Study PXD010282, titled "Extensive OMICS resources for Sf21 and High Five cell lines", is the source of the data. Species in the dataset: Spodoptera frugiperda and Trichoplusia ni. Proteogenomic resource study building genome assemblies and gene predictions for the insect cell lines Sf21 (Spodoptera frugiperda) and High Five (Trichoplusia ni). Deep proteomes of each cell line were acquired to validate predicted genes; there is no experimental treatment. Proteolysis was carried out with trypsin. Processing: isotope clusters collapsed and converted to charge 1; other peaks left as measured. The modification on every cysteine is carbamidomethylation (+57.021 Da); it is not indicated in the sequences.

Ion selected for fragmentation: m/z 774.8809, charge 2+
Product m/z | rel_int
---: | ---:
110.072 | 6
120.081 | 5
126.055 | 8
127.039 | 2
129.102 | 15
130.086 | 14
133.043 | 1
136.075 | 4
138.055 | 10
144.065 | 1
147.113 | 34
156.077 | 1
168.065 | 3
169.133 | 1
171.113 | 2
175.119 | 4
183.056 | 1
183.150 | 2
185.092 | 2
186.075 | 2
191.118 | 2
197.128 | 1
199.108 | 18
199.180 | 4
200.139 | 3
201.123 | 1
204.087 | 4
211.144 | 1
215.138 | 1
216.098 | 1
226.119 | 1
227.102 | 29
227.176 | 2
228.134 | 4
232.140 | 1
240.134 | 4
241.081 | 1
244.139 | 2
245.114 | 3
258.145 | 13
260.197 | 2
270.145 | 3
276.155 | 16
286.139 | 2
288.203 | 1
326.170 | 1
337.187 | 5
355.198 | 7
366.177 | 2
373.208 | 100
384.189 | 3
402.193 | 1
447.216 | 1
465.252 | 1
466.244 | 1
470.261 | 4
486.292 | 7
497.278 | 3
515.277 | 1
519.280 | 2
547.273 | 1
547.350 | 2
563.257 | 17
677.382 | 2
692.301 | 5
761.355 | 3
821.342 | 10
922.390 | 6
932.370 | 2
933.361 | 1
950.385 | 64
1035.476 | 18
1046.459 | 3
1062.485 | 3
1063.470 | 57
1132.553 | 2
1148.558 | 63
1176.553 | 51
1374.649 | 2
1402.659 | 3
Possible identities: {"SRFGDEEEIIPEK": "very strong"}
Elemental formula: C67H105N17O25 | Theoretical neutral mass: 1547.7468 Da | Precursor mass error: +0.3 ppm | Cleavages seen: 9 of 12 | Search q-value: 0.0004 | From protein: Splicing factor 45 (LOC118279090, A0A9R0ERX5) | Residues: 135-147 | Taxon: Spodoptera frugiperda | Neutral mass: 1547.747 Da
Assigned peaks: 373.208: y3+; 950.385: b8+; 1148.558: a10+; 1063.470: b9+; 1176.553: b10+; 147.113: y1+; 227.102: int. PE; 1035.476: a9+; 199.108: int. PE-CO; 563.257: b5+; 276.155: y2+; 129.102: y1-H2O+; 130.086: y1-NH3+; 258.145: y2-H2O+; 821.342: b7+; 486.292: y4+; 355.198: y3-H2O+; 922.390: a8+; 120.081: imm(F); 692.301: b6+; 199.180: int. II-CO; 1402.659: b12+; 244.139: b2+; 932.370: b8-H2O+; 227.176: int. II; 1374.649: a12+; 183.150: int. IP-CO; 211.144: int. IP; 933.361: b8-NH3+